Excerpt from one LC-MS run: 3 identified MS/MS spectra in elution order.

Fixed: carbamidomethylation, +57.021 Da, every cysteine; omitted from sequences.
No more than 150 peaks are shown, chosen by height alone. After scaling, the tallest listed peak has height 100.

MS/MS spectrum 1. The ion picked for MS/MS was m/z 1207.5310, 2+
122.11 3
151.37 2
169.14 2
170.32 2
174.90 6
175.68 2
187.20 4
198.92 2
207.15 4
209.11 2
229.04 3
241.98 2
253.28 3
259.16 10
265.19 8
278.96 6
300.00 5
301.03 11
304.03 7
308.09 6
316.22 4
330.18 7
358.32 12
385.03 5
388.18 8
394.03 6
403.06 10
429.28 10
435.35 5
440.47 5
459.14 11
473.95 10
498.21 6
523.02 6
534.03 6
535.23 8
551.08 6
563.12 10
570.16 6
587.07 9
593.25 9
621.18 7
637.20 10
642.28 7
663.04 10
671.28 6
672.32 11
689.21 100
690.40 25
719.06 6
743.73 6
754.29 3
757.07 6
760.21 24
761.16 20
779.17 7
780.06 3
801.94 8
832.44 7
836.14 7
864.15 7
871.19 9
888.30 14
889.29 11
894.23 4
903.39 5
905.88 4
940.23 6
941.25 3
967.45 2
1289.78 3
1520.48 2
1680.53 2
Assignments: 174.90 -> y1 +R, 304.03 -> y2 +E, 535.23 -> y5 +GSS, 689.21 -> y7 +PG, 760.21 -> y8 +A, 888.30 -> y9 +Q, 1520.48 -> y16, 1680.53 -> y17 +C, 587.07 -> b6, 894.23 -> b8 +FC, 671.28 -> y7-H2O, 672.32 -> y7-NH3, 871.19 -> y9-NH3, 301.03 -> a4, 690.40 -> y7 isotope
Proposed peptides:
1. LASGEEFCSGSSSNLQAPGGSSER - strong, 90%
Calculated monoisotopic mass: 2413.0452 Da | Intensity explained: 40% | Cleavages seen: 9 of 23 | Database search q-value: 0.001

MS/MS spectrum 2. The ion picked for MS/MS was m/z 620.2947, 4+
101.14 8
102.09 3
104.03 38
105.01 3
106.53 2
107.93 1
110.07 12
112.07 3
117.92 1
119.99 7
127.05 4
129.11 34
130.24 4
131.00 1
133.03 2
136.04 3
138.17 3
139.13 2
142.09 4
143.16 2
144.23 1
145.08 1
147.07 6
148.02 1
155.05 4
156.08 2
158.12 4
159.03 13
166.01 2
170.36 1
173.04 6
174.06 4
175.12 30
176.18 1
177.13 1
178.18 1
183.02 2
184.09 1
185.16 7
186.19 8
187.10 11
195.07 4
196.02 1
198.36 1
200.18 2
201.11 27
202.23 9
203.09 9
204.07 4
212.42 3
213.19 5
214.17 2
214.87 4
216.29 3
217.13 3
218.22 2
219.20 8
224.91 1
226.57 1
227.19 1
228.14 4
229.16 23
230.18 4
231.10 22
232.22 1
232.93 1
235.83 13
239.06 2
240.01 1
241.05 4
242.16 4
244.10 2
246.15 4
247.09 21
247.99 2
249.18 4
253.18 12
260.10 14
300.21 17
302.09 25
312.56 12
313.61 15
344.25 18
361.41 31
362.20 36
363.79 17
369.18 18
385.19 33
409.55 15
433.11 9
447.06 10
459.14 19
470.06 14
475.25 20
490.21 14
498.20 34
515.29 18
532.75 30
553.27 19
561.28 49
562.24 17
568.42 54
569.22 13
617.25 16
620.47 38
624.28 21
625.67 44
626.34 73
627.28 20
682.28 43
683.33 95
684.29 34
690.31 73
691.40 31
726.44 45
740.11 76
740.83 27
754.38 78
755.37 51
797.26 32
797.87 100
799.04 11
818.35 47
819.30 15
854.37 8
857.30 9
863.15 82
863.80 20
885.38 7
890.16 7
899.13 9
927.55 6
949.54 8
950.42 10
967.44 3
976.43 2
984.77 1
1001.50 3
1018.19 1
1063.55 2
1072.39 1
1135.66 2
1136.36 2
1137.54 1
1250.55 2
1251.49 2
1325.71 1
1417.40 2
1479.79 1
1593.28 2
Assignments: 175.12 -> y1 +R, 490.21 -> y4 +ESV, 561.28 -> y5 +A, 690.31 -> y6 +E, 818.35 -> y7 +K, 949.54 -> y8 +M, 475.25 -> y8++, 532.75 -> y9++ +D, 568.42 -> y10++ +A, 1250.55 -> y11 +D, 625.67 -> y11++, 682.28 -> y12++ +L, 740.11 -> y13++ +D, 797.26 -> y14++ +D, 863.15 -> y15++ +M, 385.19 -> b3 +LRD, 498.20 -> b4 +L, 626.34 -> b5 +Q, 313.61 -> b5++, 683.33 -> b6 +G, 754.38 -> b7 +A, 885.38 -> b8 +M, 158.12 -> y1-NH3, 344.25 -> y3-NH3, 253.18 -> b2-NH3, 950.42 -> b17-H2O++, 726.44 -> a7, 617.25 -> y11-NH3++ or y11-H2O++, 104.03 -> Imm-M, 562.24 -> y5 isotope, 627.28 -> b5 isotope, 684.29 -> b6 isotope, 691.40 -> y6 isotope, 819.30 -> y7 isotope, 1251.49 -> y11 isotope
Proposed peptides:
1. LRDLQGAMDDLDADMKEAESVR - very strong, 99%
Calculated monoisotopic mass: 2477.1526 Da | Intensity explained: 55% | Cleavages seen: 17 of 21 | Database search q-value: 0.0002

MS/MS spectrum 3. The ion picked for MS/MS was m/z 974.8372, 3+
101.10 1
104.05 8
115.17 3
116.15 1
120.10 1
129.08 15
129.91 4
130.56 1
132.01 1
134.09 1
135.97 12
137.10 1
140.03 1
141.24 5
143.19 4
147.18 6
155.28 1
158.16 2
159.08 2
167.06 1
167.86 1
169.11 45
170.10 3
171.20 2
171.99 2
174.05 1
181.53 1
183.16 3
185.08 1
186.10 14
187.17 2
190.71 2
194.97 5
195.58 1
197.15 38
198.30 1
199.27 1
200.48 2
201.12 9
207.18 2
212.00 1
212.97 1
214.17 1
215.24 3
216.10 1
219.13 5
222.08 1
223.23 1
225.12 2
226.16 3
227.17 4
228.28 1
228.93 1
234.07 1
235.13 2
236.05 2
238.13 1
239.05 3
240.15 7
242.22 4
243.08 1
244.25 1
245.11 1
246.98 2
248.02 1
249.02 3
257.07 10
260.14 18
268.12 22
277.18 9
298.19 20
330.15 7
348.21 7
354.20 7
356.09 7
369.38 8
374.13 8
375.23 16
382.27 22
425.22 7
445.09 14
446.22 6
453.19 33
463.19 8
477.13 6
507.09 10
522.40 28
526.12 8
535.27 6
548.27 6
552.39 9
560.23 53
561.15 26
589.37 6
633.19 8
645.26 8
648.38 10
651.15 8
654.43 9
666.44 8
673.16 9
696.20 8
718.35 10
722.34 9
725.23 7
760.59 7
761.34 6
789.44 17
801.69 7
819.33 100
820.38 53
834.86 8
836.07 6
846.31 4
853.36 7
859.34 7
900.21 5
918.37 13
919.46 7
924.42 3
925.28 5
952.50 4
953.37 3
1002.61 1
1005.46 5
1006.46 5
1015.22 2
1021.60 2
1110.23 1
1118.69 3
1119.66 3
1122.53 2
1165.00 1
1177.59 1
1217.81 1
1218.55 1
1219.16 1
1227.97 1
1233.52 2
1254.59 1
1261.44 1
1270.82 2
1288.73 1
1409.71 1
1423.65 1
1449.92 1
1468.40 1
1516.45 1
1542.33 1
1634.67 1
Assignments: 147.18 -> y1 +K, 260.14 -> y2 +L, 375.23 -> y3 +D, 522.40 -> y4 +F, 651.15 -> y5 +E, 722.34 -> y6 +A, 819.33 -> y7 +P, 918.37 -> y8 +V, 1005.46 -> y9 +S, 1118.69 -> y10 +I, 560.23 -> y10++, 186.10 -> b3++ +LKE, 589.37 -> b5 +M(ox)A, 718.35 -> b6 +E, 789.44 -> b7 +A, 952.50 -> b8 +Y, 853.36 -> b16++, 129.08 -> y1-H2O, 633.19 -> y5-H2O, 354.20 -> b3-NH3, 104.05 -> Imm-M, 135.97 -> Imm-Y, 820.38 -> y7 isotope, 919.46 -> y8 isotope, 953.37 -> b8 isotope, 1119.66 -> y10 isotope
Proposed peptides:
1. LKEM(ox)AEAYLGMPVANAVISVPAEFDLK - very strong, 99%
Calculated monoisotopic mass: 2921.4919 Da | Intensity explained: 42% | Cleavages seen: 16 of 26 | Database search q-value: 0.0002

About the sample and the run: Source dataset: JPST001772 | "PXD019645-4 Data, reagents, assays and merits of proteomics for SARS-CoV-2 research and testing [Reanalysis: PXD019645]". Protein digestion was performed with trypsin. The spectra were recorded on Orbitrap Fusion Lumos. The fragment scans are low resolution (about ±0.5 m/z).